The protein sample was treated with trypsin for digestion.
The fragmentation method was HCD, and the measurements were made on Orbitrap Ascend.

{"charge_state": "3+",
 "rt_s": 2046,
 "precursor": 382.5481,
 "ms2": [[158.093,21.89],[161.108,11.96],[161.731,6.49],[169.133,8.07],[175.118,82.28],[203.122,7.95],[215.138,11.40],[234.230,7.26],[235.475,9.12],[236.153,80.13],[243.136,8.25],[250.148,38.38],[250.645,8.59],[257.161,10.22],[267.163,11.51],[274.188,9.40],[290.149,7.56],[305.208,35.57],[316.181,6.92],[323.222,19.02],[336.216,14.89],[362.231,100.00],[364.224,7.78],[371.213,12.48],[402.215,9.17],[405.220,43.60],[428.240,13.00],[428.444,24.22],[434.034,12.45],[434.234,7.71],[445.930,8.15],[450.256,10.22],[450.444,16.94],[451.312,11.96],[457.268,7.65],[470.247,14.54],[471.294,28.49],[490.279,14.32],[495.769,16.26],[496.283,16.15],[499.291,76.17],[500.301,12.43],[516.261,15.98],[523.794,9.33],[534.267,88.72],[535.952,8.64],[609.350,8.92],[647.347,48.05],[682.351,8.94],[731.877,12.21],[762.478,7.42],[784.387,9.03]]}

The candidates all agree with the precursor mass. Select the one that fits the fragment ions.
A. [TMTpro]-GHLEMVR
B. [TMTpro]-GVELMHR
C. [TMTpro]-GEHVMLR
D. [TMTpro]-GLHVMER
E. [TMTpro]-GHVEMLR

[TMTpro]-GHLEMVR, candidate A. Ion matches (b and y): 9 for A, 2 for B, 2 for C, 3 for D and 5 for E.

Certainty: firm, 99%
Assignments:
175.118  y1
274.188  y2
405.220  y3
534.267  y4
647.347  y5
362.231  b1
499.291  b2
250.148  b2^2+
371.213  b4^2+
158.093  y1-NH3
257.161  y2-NH3
516.261  y4-H2O
471.294  a2